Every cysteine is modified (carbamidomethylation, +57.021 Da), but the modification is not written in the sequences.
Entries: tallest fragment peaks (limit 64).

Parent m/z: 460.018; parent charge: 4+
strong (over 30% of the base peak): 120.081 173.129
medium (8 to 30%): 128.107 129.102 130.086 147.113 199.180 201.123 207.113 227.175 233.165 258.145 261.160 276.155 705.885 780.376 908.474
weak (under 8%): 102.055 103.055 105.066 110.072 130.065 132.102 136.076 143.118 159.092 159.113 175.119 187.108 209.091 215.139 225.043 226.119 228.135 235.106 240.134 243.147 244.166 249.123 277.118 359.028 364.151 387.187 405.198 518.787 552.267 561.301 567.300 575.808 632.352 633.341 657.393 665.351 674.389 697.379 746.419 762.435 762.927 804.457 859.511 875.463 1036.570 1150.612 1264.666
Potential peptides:
1) SIILFLNKKDLFEEK, 99%
Modifications: none; Molecular formula: C87H141N19O24; Monoisotopic mass: 1836.0397 Da; Order not fixed by the main ion series: S1-I2
Fragment ions: 147.113 = y1, 276.155 = y2, 405.198 = y3, 552.267 = y4, 665.351 = y5, 780.376 = y6, 908.474 = y7, 1036.570 = y8, 518.787 = y8 2+, 1150.612 = y9, 575.808 = y9 2+, 632.352 = y10 2+, 705.885 = y11 2+, 762.435 = y12 2+, 201.123 = b2, 129.102 = y1-H2O, 130.086 = y1-NH3, 258.145 = y2-H2O, 387.187 = y3-H2O, 567.300 = y9-NH3 2+, 697.379 = y11-NH3 2+, 173.129 = a2, 199.180 = internal-II-CO, 227.175 = internal-II, 228.135 = internal-LN, 233.165 = internal-LF-CO, 243.147 = internal-NK, 249.123 = internal-FE-CO, 261.160 = internal-LF, 277.118 = internal-FE, 102.055 = imm. E, 120.081 = imm. F

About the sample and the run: The sample comes from Homo sapiens. Frag. method: HCD.